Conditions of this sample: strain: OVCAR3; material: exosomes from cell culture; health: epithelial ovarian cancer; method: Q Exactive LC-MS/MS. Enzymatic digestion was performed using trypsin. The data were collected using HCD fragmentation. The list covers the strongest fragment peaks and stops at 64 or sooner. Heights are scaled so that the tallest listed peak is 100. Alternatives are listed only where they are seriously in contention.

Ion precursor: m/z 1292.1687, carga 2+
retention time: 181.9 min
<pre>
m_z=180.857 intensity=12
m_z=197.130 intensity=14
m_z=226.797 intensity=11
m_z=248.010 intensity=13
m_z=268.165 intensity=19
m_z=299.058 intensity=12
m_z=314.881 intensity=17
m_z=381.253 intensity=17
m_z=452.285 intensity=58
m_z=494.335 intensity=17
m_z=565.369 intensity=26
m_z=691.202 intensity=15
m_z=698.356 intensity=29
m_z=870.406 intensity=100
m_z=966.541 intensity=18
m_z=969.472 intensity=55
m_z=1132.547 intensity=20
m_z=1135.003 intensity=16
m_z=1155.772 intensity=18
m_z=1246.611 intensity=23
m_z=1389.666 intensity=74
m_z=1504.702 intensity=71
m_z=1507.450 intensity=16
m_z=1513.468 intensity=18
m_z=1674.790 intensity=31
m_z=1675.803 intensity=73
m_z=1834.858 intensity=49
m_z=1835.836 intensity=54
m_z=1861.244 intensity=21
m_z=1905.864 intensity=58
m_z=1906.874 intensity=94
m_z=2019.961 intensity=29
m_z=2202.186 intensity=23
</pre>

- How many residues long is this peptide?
  24 residues in total.

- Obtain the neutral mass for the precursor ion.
  Computed: 2582.323 Da. Method: (m/z − 1.00728) × 2.

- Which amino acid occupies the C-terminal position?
  Arginine [R].

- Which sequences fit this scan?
  - LLAPVALAC[Carbamidomethyl]GIDGSLYVGDFNYVR (99%)

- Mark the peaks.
  y7+	870.406
y17+ isotope	1906.874
y12+	1389.666
y13+	1504.702
y17+	1905.864
int PVALA	452.285
y8+	969.472
y16+	1834.858
y15+	1674.790
y5+	698.356
b6+	565.369
y9+	1132.547
int APV	268.165
b10+	966.541
b5+	494.335

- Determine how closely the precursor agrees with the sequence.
  We calculate m/z 1292.1674, so the error is +1.0 ppm.